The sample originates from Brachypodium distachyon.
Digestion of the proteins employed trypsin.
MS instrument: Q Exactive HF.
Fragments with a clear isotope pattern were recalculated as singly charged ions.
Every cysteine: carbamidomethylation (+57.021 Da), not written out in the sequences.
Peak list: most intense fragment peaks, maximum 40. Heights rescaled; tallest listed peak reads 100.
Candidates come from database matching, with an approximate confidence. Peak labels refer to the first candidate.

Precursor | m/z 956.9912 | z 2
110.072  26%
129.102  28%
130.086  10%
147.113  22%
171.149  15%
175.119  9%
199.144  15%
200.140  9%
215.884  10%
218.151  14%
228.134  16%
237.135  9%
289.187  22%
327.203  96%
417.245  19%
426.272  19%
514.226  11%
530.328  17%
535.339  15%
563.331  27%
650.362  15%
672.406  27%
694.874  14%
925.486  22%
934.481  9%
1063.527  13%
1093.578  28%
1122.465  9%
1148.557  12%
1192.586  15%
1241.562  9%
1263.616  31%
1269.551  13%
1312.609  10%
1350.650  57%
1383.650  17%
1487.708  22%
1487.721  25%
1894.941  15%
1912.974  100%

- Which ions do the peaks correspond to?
  - imm. H, 110.072
- y1-18, 129.102
- y1-17, 130.086
- y1, 147.113
- a2, 171.149
- b2, 199.144
- y2-18, 200.140
- y2, 218.151
- int(VQ), 228.134
- int(VH), 237.135
- y3, 289.187
- b3, 327.203
- y4, 417.245
- b4, 426.272
- y5, 530.328
- a5, 535.339
- b5, 563.331
- b6, 650.362
- y7, 672.406
- y10, 1063.527
- y11, 1192.586
- b11, 1241.562
- y12, 1263.616
- b12, 1312.609
- y13, 1350.650
- b13, 1383.650
- y14, 1487.708
- prec, 1912.974

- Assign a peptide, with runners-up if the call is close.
  VVQVHSAEEFDAALQAAK
Match confidence: firm
Competing matches: n/a

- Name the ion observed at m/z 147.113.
  m/z 147.113, ion y1, the last residue (K), charge 1+.

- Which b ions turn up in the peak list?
  b2, b3, b4, b5, b6, b11, b12 and b13.

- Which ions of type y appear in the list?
  y1, y2, y3, y4, y5, y7, y10, y11, y12, y13 and y14.

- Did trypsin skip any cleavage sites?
  No site was missed.